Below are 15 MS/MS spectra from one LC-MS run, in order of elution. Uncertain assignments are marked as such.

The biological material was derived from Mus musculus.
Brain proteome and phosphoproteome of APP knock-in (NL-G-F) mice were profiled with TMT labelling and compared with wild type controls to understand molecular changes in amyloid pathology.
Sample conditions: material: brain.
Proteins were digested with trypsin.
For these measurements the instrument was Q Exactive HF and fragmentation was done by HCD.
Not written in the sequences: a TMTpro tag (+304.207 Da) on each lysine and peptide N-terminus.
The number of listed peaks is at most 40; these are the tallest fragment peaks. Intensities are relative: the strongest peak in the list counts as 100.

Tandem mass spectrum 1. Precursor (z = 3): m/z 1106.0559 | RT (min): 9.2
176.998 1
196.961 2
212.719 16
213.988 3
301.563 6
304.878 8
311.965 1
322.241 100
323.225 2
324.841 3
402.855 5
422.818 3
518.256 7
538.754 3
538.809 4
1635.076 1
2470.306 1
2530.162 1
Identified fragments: -
Proposed peptide: no confident match

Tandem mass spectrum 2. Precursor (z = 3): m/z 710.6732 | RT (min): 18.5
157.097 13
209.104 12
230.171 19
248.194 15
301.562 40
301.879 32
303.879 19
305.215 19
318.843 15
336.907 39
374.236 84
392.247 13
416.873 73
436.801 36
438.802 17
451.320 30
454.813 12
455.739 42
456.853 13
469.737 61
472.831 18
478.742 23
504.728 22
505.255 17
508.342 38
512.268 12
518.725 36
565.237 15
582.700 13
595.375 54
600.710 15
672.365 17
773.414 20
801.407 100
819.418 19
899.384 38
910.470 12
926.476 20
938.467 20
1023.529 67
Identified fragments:
| m/z | ion |
|---|---|
| 209.104 | int HA |
| 305.215 | whole tag |
| 451.320 | y(1) |
| 469.737 | b(7)-H3PO4^2 |
| 505.255 | b(8)-H3PO4^2 |
| 508.342 | y(2) |
| 512.268 | y(7)^2 |
| 518.725 | b(7)^2 |
| 565.237 | int PSGGEH |
| 595.375 | y(3) |
| 672.365 | b(5)-H3PO4 |
| 801.407 | b(6)-H3PO4 |
| 899.384 | b(6) |
| 926.476 | y(6) |
| 938.467 | b(7)-H3PO4 |
| 1023.529 | y(7) |
Proposed peptide: S[Phospho]PSGGEHAPSEDSGK
Confidence in the match: low, 55%
Other contenders: SPS[Phospho]GGEHAPSEDSGK (low, 45%)

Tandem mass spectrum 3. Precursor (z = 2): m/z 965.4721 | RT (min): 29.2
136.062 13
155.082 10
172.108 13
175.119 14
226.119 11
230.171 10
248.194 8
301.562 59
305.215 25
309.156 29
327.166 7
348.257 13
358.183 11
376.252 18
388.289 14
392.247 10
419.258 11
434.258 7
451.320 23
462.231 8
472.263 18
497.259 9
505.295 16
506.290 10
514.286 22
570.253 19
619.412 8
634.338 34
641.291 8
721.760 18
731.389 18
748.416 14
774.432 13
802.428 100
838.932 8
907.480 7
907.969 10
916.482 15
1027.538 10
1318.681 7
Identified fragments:
| m/z | ion |
|---|---|
| 175.119 | y(1) |
| 305.215 | whole tag |
| 419.258 | b(1) |
| 506.290 | b(2) |
| 514.286 | y(5)-H3PO4 |
| 731.389 | b(4)-NH3 |
| 748.416 | b(4) |
| 916.482 | prec-H3PO4^2 |
| 1318.681 | b(10) |
Proposed peptide: NSLETVGTPDS[Phospho]GRGR
Confidence in the match: high, 90%

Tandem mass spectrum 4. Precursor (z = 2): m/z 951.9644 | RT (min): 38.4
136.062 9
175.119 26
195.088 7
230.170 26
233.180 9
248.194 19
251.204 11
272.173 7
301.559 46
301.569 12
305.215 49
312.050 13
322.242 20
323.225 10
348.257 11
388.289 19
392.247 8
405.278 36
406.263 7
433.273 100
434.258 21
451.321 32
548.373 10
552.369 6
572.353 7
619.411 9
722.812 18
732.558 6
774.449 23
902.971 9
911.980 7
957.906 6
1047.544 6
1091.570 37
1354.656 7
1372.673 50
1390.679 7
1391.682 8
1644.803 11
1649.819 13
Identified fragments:
| m/z | ion |
|---|---|
| 175.119 | y(1) |
| 305.215 | whole tag |
| 405.278 | a(1) |
| 433.273 | b(1) |
| 572.353 | y(5) |
| 774.449 | y(7) |
| 902.971 | prec-H3PO4^2 |
| 1091.570 | y(10) |
| 1372.673 | y(13)-H3PO4 |
Proposed peptide: QPS[Phospho]DTSETTGLVQR
Confidence in the match: moderate, 70%

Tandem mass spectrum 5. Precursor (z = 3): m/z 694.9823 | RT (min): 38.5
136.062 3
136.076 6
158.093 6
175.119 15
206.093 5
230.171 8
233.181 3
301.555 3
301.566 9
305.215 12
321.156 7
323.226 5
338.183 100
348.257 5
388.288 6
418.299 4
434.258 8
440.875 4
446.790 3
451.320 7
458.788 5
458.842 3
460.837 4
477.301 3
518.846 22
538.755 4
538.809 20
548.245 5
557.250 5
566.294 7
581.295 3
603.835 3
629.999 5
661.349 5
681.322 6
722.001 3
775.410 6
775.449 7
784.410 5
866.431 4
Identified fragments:
| m/z | ion |
|---|---|
| 136.076 | imm Y |
| 158.093 | y(1)-NH3 |
| 175.119 | y(1) |
| 305.215 | whole tag |
| 321.156 | y(2)-NH3 |
| 338.183 | y(2) |
| 434.258 | b(1) |
| 477.301 | b(3)^2 |
| 566.294 | y(4) |
| 681.322 | y(5) |
Proposed peptide: ESKS[Phospho]S[Phospho]DDIDYR
Confidence in the match: moderate, 80%
Other contenders: ES[Phospho]KSS[Phospho]DDIDYR (very low, 10%); ES[Phospho]KS[Phospho]SDDIDYR (very low, 5%)

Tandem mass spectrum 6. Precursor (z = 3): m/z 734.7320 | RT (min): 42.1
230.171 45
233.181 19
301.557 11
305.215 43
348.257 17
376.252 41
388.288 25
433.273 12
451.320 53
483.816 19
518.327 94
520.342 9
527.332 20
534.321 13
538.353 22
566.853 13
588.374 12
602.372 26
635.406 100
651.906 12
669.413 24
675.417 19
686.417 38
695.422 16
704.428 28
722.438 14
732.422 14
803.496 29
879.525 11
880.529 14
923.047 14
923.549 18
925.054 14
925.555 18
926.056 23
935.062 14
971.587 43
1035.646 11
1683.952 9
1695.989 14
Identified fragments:
| m/z | ion |
|---|---|
| 305.215 | whole tag |
| 348.257 | a(1) |
| 376.252 | b(1) |
| 433.273 | b(2) |
| 451.320 | y(1) |
| 483.816 | b(4)^2 |
| 518.327 | b(5)-H3PO4^2 |
| 520.342 | y(2)-H2O |
| 534.321 | b(3) |
| 538.353 | y(2) |
| 566.853 | b(6)-H3PO4^2 |
| 602.372 | b(7)-H3PO4^2 |
| 635.406 | y(3) |
| 651.906 | b(8)-H3PO4^2 |
| 704.428 | y(4)-H3PO4 |
| 803.496 | y(5)-H3PO4 |
| 971.587 | y(7)-H3PO4 |
| 1035.646 | b(5)-H3PO4 |
Proposed peptide: AGTKS[Phospho]PAVS[Phospho]PSK
Confidence in the match: very high, 99%

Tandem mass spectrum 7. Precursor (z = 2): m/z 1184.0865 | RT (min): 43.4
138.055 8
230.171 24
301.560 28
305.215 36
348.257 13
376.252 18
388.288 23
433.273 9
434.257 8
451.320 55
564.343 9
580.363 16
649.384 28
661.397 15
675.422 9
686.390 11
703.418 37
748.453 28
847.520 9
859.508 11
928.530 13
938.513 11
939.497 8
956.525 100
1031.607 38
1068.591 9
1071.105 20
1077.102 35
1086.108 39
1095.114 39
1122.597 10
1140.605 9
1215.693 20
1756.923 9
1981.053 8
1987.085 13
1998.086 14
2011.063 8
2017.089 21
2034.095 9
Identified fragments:
| m/z | ion |
|---|---|
| 305.215 | whole tag |
| 348.257 | a(1) |
| 376.252 | b(1) |
| 433.273 | b(2) |
| 451.320 | y(1) |
| 580.363 | y(2) |
| 649.384 | y(3)-H3PO4 |
| 675.422 | a(5) |
| 686.390 | b(5)-NH3 |
| 703.418 | b(5) |
| 748.453 | y(4)-H3PO4 |
| 847.520 | y(5)-H3PO4 |
| 956.525 | b(8)-H3PO4 |
| 1031.607 | y(7)-H3PO4 |
| 1140.605 | b(10)-H3PO4 |
| 1215.693 | y(9)-H3PO4 |
Proposed peptide: AGGGRPSS[Phospho]PSPSVVS[Phospho]EK
Confidence in the match: high, 85%
Other contenders: AGGGRPS[Phospho]SPSPSVVS[Phospho]EK (very low, 10%)

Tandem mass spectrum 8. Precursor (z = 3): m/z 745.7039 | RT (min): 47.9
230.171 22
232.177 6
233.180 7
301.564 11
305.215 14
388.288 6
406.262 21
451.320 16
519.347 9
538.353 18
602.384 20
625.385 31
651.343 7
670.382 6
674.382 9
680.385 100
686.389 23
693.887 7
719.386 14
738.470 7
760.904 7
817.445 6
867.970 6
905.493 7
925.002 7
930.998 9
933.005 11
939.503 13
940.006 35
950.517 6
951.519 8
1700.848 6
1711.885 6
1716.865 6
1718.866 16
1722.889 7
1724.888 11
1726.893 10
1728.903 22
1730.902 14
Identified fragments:
| m/z | ion |
|---|---|
| 305.215 | whole tag |
| 406.262 | b(1) |
| 451.320 | y(1) |
| 519.347 | b(2) |
| 538.353 | y(2) |
| 602.384 | b(3)-H3PO4 |
| 625.385 | y(3) |
| 719.386 | y(11)-H3PO4^2 |
| 738.470 | y(4) |
Proposed peptide: TLT[Phospho]SGSRES[Phospho]NISSK
Confidence in the match: low, 40%
Other contenders: TLT[Phospho]SGS[Phospho]RESNISSK (very low, 35%); TLT[Phospho]S[Phospho]GSRESNISSK (very low, 20%)

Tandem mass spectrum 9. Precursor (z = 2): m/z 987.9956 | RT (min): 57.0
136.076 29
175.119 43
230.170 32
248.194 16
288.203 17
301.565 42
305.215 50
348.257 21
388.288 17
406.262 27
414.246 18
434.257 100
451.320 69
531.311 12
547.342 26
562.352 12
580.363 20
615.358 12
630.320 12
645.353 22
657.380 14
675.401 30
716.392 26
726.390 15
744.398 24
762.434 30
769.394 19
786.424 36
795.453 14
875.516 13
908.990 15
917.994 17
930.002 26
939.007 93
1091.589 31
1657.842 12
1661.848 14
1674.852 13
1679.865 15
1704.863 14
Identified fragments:
| m/z | ion |
|---|---|
| 175.119 | y(1) |
| 288.203 | y(2) |
| 305.215 | whole tag |
| 406.262 | a(1) |
| 414.246 | y(4)-H3PO4 |
| 434.257 | b(1) |
| 547.342 | b(2) |
| 675.401 | b(3) |
| 762.434 | b(4) |
| 786.424 | y(7)-H3PO4 |
| 875.516 | b(5) |
| 939.007 | prec-H3PO4^2 |
| 1091.589 | b(7) |
Proposed peptide: EIQSITDESRGS[Phospho]IR
Confidence in the match: high, 85%
Other contenders: EIQSITDES[Phospho]RGSIR (very low, 15%)

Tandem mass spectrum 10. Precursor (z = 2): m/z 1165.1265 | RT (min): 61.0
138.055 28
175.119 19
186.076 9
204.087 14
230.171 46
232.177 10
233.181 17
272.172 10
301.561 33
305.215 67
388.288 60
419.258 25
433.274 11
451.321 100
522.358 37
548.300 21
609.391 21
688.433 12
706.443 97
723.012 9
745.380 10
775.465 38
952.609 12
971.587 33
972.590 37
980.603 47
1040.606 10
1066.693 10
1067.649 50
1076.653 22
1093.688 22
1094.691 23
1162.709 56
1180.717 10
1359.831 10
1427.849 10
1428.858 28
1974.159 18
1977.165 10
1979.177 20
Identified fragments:
| m/z | ion |
|---|---|
| 305.215 | whole tag |
| 419.258 | b(1) |
| 451.321 | y(1) |
| 522.358 | y(2) |
| 548.300 | b(2) |
| 609.391 | y(3) |
| 688.433 | y(4)-H2O |
| 706.443 | y(4) |
| 775.465 | y(5)-H3PO4 |
| 952.609 | a(3) |
| 971.587 | y(7)-H3PO4 |
| 972.590 | y(7)-H3PO4 isotope |
| 980.603 | b(3) |
| 1076.653 | b(4)-NH3 |
| 1093.688 | b(4) |
| 1094.691 | b(4) isotope |
| 1162.709 | b(5)-H3PO4 |
Proposed peptide: NEKLS[Phospho]PVS[Phospho]PSAK
Confidence in the match: very high, 99%

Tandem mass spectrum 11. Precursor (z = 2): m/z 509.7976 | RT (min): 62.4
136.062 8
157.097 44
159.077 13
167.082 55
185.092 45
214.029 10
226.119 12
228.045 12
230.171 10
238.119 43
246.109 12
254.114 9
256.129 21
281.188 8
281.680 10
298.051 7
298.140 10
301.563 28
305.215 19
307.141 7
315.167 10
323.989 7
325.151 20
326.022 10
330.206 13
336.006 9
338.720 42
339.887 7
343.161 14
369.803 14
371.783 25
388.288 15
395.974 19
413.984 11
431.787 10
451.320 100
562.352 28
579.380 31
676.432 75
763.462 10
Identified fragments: -
Proposed peptide: not identified

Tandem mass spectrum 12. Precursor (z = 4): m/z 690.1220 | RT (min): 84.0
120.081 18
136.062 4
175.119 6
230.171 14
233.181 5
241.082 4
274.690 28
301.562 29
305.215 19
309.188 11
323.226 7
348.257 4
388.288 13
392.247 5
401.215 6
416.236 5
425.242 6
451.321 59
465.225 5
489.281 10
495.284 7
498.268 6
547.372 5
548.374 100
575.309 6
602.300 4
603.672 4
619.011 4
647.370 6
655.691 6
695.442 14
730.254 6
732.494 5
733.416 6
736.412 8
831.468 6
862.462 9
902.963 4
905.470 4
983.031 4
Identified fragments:
| m/z | ion |
|---|---|
| 120.081 | imm F |
| 274.690 | y(2)^2 |
| 305.215 | whole tag |
| 309.188 | b(3)-H3PO4^2 |
| 392.247 | b(1) |
| 416.236 | b(5)-H3PO4^2 |
| 451.321 | y(1) |
| 465.225 | b(5)^2 |
| 548.374 | y(2) |
| 695.442 | y(3) |
| 733.416 | b(8)-H3PO4^2 |
| 831.468 | b(5)-H3PO4 |
| 862.462 | b(10)-H3PO4^2 |
| 983.031 | b(12)-H3PO4^2 |
Proposed peptide: SRS[Phospho]VDKSDEELQFPK
Confidence in the match: high, 95%

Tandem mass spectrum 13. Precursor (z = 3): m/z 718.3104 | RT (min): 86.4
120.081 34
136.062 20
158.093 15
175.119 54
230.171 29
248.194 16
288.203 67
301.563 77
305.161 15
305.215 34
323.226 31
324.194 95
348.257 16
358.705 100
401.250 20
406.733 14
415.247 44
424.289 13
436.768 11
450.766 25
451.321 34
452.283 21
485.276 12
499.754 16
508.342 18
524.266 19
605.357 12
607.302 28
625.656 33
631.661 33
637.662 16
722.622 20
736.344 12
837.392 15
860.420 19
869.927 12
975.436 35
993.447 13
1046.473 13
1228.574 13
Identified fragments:
| m/z | ion |
|---|---|
| 120.081 | imm F |
| 158.093 | y(1)-NH3 |
| 175.119 | y(1) |
| 305.161 | y(2)-NH3 |
| 305.215 | whole tag |
| 324.194 | b(3)^2 |
| 358.705 | b(4)-H3PO4^2 |
| 415.247 | b(5)-H3PO4^2 |
| 450.766 | b(6)-H3PO4^2 |
| 499.754 | b(6)^2 |
| 524.266 | y(4) |
| 607.302 | y(5)-CH4SO |
| 736.344 | y(6)-CH4SO |
| 837.392 | y(7)-CH4SO |
Proposed peptide: RADS[Phospho]LASS[Phospho]TEM[Oxidation]AMFR
Confidence in the match: very low, 35%
Other contenders: RADS[Phospho]LASST[Phospho]EM[Oxidation]AMFR (very low, 35%); RADS[Phospho]LAS[Phospho]STEM[Oxidation]AMFR (very low, 20%)

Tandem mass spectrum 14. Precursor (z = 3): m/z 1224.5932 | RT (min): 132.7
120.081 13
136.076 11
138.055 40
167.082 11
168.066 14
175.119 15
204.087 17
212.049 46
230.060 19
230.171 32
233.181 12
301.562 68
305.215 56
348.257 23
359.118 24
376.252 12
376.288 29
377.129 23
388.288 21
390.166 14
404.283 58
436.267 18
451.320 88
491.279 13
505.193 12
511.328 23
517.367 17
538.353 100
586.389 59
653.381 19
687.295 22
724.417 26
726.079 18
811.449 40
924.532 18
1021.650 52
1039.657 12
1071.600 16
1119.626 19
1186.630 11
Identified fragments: -
Proposed peptide: no peptide assigned

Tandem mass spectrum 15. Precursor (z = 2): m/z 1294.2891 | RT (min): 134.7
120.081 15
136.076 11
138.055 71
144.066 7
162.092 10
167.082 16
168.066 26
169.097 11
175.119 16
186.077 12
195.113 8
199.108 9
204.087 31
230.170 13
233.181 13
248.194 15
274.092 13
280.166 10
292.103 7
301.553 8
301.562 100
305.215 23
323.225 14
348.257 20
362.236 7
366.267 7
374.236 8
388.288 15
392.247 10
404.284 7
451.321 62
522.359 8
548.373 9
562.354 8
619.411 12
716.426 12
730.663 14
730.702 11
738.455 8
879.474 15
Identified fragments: -
Proposed peptide: none found